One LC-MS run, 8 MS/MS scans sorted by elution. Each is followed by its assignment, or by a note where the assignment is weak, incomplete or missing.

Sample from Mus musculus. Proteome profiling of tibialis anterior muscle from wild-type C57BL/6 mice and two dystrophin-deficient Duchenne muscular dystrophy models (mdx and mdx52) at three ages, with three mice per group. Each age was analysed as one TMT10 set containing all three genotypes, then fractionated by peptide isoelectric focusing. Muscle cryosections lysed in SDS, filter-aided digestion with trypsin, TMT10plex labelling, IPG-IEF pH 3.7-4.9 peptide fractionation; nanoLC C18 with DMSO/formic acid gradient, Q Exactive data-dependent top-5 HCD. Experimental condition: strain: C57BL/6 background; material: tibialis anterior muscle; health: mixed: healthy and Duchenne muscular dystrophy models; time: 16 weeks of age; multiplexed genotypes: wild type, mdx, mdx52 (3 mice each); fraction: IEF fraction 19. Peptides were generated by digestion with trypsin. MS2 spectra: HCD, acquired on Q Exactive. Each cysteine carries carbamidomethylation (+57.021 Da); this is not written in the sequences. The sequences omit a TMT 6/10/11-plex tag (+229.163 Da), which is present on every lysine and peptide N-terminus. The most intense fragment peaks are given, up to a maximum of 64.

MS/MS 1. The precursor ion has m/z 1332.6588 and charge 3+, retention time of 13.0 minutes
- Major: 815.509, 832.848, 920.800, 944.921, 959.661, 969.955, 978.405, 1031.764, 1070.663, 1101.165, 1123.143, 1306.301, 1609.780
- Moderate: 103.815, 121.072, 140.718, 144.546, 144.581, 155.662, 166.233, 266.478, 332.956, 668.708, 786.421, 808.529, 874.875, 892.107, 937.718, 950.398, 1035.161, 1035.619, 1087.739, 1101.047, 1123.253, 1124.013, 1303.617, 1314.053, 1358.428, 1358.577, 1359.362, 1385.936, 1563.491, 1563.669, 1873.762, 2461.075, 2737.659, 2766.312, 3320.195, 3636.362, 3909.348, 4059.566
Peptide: unknown

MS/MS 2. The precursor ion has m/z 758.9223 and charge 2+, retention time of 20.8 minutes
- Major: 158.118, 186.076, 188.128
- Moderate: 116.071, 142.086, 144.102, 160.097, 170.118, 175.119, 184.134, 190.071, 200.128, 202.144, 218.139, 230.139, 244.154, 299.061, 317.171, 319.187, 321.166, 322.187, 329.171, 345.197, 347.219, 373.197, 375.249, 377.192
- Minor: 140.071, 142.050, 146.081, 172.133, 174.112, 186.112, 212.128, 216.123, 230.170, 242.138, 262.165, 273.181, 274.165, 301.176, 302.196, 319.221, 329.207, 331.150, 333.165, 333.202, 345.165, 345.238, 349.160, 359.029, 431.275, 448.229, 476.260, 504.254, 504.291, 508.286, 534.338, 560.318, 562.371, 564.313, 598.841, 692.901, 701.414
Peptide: no peptide assigned

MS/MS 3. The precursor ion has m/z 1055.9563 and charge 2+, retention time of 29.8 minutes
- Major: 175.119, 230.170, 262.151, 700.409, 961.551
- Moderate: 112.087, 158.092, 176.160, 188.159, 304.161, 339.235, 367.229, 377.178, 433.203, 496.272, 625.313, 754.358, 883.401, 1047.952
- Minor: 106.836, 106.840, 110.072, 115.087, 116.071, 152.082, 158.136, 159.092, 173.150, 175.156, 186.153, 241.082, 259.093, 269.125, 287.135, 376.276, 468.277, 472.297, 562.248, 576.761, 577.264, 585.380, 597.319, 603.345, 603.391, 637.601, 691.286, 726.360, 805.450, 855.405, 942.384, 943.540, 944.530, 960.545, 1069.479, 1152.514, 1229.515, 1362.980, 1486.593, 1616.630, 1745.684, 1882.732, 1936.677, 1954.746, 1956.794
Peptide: HEEEEWTYSEEEER - 0.99
Calculated monoisotopic mass: 2109.8966 Da
Share of listed intensity explained: 42%
Backbone bonds with an ion: 11 of 13
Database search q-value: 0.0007
From protein: Titin (Ttn, A2ASS6)
Marked peaks: immonium H = 110.072, immonium R-NH3 = 112.087, y1-NH3 = 158.092, immonium W = 159.092, y1 = 175.119, cleaved tag = 230.170, y2-NH3 = 287.135, y2 = 304.161, a1 = 339.235, b1 = 367.229, y3 = 433.203, a2 = 468.277, b2 = 496.272, y4 = 562.248, b7-H2O^2 = 576.761, a3 = 597.319, b3 = 625.313, y5 = 691.286, a4 = 726.360, b4 = 754.358, a5 = 855.405, b5 = 883.401, b6 = 1069.479, b7-H2O = 1152.514, y11 = 1486.593

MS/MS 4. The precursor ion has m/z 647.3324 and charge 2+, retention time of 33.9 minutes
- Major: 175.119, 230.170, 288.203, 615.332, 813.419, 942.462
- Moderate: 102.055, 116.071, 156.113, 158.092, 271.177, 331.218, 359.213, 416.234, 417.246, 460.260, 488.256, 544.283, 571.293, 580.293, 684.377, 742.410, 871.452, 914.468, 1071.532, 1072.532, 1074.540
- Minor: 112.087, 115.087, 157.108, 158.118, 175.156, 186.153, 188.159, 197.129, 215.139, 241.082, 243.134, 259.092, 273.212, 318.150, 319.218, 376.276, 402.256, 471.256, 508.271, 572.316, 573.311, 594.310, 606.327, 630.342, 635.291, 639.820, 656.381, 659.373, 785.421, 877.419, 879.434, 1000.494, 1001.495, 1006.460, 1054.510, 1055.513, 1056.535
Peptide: EEM[+15.9949]LEEIR - 0.99
Calculated monoisotopic mass: 1292.6485 Da
Share of listed intensity explained: 74%
Backbone bonds with an ion: 6 of 7
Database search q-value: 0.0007
Marked peaks: immonium E = 102.055, immonium R-NH3 = 112.087, y1-H2O = 157.108, y1-NH3 = 158.092, y1 = 175.119, cleaved tag = 230.170, y2-NH3 = 271.177, y2 = 288.203, a1 = 331.218, b1 = 359.213, y3 = 417.246, a2 = 460.260, b2 = 488.256, b3-CH4SO = 571.293, precursor-CH4SO^2 = 615.332, b3 = 635.291, y5 = 659.373, b4-CH4SO = 684.377, y6-CH4SO = 742.410, b5-CH4SO = 813.419, y7-CH4SO = 871.452, b5 = 877.419, b6-CH4SO = 942.462, b6 = 1006.460

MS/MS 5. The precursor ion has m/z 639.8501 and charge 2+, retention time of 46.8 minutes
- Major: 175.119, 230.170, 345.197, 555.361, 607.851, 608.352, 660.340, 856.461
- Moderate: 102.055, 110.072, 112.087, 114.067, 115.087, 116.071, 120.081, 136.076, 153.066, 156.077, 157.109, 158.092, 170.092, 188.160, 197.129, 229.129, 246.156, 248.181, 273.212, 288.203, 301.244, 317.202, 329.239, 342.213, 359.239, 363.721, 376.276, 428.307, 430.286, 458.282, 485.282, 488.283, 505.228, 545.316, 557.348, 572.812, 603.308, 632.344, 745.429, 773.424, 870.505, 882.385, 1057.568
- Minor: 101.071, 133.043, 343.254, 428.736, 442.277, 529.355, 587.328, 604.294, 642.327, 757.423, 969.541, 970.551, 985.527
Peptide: DISDLM[+15.9949]LAR - 0.99
Calculated monoisotopic mass: 1277.6852 Da
Share of listed intensity explained: 67%
Backbone bonds with an ion: 8 of 8
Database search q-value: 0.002
From protein: Rho guanine nucleotide exchange factor 11 (Arhgef11, Q68FM7)
Marked peaks: immonium R-NH3 = 112.087, y1-H2O = 157.109, y1-NH3 = 158.092, y1 = 175.119, y2-NH3 = 229.129, cleaved tag = 230.170, y2 = 246.156, a1 = 317.202, y3-NH3 = 342.213, b1 = 345.197, y3 = 359.239, a2 = 430.286, y4-CH4SO = 442.277, b2 = 458.282, b3 = 545.316, y5-CH4SO = 555.361, precursor-CH4SO^2 = 607.851, precursor-CH4SO^2 isotope = 608.352, a4 = 632.344, b4-H2O = 642.327, b4 = 660.340, a5 = 745.429, y7-CH4SO = 757.423, b5 = 773.424, b6-CH4SO = 856.461, y8-CH4SO = 870.505, b7-CH4SO = 969.541, b7-CH4SO isotope = 970.551

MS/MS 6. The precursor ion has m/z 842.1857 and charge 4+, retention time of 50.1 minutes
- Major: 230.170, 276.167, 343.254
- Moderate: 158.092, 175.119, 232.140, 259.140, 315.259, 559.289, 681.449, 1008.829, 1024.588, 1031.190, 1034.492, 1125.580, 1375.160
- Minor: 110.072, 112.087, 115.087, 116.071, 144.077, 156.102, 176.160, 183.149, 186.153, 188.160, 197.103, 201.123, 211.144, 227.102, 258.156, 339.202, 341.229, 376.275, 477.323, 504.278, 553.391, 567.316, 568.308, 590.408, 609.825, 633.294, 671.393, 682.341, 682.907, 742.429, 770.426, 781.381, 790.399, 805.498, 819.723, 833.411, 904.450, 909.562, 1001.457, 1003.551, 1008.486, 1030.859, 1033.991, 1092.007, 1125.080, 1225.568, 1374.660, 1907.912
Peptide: LPLQLDDAIRPEVEGEEDGRATVNQDTR - 0.90
Calculated monoisotopic mass: 3364.7062 Da
Share of listed intensity explained: 79%
Backbone bonds with an ion: 12 of 27
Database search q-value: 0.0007
From protein: Aspartate--tRNA ligase, cytoplasmic (Dars1, Q922B2)
Marked peaks: immonium R-NH3 = 112.087, y1-NH3 = 158.092, y1 = 175.119, internal-PL-CO = 183.149, internal-TV = 201.123, internal-PL = 211.144, internal-PE = 227.102, cleaved tag = 230.170, y2-H2O = 258.156, y2-NH3 = 259.140, y2 = 276.167, a1 = 315.259, internal-PLQ = 339.202, internal-AIR = 341.229, b1 = 343.254, b3 = 553.391, y10^2 = 559.289, internal-PLQLD = 567.316, y5 = 633.294, b4 = 681.449, internal-PLQLDD = 682.341, b10^2 = 682.907, y21^3 = 781.381, y22^3 = 819.723, y7 = 833.411, y8 = 904.450, b6 = 909.562, y18^2 = 1001.457, y27^3 = 1008.486, y27^3 isotope = 1008.829, b7 = 1024.588, b26^3 = 1030.859, b26^3 isotope = 1031.190, b18^2 = 1125.080, b18^2 isotope = 1125.580

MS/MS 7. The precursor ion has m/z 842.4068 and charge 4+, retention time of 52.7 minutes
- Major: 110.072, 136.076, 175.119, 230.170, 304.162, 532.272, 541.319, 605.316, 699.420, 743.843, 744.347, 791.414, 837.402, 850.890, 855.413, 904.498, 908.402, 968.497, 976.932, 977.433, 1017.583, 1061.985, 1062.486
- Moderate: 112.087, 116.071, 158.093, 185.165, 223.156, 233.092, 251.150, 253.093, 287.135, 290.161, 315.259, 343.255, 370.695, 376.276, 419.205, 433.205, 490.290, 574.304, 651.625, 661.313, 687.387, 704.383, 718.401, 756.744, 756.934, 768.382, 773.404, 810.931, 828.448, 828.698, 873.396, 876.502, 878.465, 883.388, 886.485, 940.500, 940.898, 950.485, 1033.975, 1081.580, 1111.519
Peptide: IM[+15.9949]DYSLLVGIHDVDRAEQEEM[+15.9949]EVEER - 0.90
Calculated monoisotopic mass: 3365.5958 Da
Share of listed intensity explained: 60%
Backbone bonds with an ion: 12 of 25
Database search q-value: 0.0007
From protein: Phosphatidylinositol 5-phosphate 4-kinase type-2 beta (Pip4k2b, Q80XI4)
Marked peaks: immonium H = 110.072, immonium R-NH3 = 112.087, immonium Y = 136.076, y1-NH3 = 158.093, y1 = 175.119, internal-IH-CO = 223.156, cleaved tag = 230.170, internal-IH = 251.150, internal-HD = 253.093, y2-NH3 = 287.135, y2 = 304.162, a1 = 315.259, b1 = 343.255, y3 = 433.205, b2 = 490.290, y4 = 532.272, b3-CH4SO = 541.319, b3 = 605.316, y5 = 661.313, b4-CH4SO = 704.383, b4 = 768.382, b5-CH4SO = 791.414, b5-H2O = 837.402, b5 = 855.413, y7-CH4SO = 873.396, b6-CH4SO = 904.498, a6 = 940.500, b6-H2O = 950.485, b6 = 968.497, b7-CH4SO = 1017.583, b7 = 1081.580

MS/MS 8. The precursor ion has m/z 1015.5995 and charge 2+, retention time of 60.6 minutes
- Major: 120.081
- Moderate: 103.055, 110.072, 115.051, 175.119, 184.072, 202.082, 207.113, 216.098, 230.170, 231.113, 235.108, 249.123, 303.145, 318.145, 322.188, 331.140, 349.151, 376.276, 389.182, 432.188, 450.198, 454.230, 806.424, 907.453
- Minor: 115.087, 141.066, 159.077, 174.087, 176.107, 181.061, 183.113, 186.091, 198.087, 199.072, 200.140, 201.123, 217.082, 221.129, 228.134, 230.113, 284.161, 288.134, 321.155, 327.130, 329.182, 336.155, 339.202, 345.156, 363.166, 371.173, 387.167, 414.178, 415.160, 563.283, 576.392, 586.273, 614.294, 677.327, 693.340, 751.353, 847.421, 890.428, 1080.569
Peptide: unknown